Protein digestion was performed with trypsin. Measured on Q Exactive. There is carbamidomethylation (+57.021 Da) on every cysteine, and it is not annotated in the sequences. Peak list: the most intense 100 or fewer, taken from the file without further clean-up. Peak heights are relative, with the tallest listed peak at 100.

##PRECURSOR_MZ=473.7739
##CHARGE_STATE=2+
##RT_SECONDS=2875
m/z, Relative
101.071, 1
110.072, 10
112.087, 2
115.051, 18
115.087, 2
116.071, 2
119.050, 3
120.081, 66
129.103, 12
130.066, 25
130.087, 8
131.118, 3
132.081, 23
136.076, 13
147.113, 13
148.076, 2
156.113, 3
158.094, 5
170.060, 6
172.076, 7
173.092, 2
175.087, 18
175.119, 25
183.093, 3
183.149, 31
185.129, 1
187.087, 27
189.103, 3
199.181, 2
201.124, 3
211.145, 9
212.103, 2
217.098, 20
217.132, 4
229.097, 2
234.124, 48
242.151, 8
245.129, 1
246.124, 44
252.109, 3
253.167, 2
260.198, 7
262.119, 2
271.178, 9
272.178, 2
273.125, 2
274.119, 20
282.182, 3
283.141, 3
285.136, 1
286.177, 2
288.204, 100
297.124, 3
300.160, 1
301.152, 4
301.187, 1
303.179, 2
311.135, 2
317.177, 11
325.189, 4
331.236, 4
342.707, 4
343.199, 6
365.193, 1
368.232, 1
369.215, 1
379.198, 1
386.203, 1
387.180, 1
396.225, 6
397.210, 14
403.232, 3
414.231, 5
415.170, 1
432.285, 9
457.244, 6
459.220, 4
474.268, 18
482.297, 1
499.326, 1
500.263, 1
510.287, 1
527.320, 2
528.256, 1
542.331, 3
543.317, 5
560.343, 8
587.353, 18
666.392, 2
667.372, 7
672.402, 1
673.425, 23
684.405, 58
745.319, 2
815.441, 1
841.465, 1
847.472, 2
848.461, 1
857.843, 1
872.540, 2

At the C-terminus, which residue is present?
That is lysine (K).

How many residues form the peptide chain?
Residues: 8.

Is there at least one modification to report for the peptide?
No modification to report.

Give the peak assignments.
147.113: y1 +K | 260.198: y2 +L | 331.236: y3 +A | 432.285: y4 +T | 560.343: y5 +Q | 673.425: y6 +I | 274.119: b2 +SW | 129.103: y1-18 | 130.087: y1-17 | 542.331: y5-18 | 543.317: y5-17 | 246.124: a2 | 101.071: imm Q

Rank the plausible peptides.
SWIQTALK 99%
Further peaks fit a co-eluting peptide: NFPIADIR/2 at m/z 473.26, with 175.119: y1 | 262.119: b2 | 288.204: y2 | 403.232: y3 | 474.268: y4 | 587.353: y5 | 684.405: y6